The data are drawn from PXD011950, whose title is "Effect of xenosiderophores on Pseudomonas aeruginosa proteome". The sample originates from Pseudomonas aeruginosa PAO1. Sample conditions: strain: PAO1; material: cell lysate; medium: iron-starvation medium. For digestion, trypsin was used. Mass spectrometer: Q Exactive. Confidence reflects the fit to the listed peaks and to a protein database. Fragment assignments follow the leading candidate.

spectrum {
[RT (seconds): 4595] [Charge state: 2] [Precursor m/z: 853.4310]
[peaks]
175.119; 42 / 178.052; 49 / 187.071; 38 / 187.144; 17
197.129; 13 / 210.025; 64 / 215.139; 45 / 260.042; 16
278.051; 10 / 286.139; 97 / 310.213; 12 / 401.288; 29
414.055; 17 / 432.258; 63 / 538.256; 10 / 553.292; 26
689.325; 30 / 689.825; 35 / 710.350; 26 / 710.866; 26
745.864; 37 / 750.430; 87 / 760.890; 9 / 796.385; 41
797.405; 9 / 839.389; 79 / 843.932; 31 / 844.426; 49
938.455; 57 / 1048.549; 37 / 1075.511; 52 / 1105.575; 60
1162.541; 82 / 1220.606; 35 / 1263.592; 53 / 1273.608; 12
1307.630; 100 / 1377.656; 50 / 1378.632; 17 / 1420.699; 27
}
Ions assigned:
  175.119 y(1) +R
  401.288 y(3) +IL
  750.430 y(6) +PHD
  1048.549 y(9) +PSN
  1105.575 y(10) +G
  553.292 y(10) 2+
  1220.606 y(11) +D
  1307.630 y(12) +S
  1420.699 y(13) +I
  710.866 y(13) 2+
  187.071 b(2) +GE
  286.139 b(3) +V
  844.426 precursor-H2O 2+
Proposed peptide: GEVISDGPSNPHDILR - 0.99
Modifications: none
Formula: C72H116N22O26
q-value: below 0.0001
Order taken from the database: G1-E2, P8-N10, P11-D13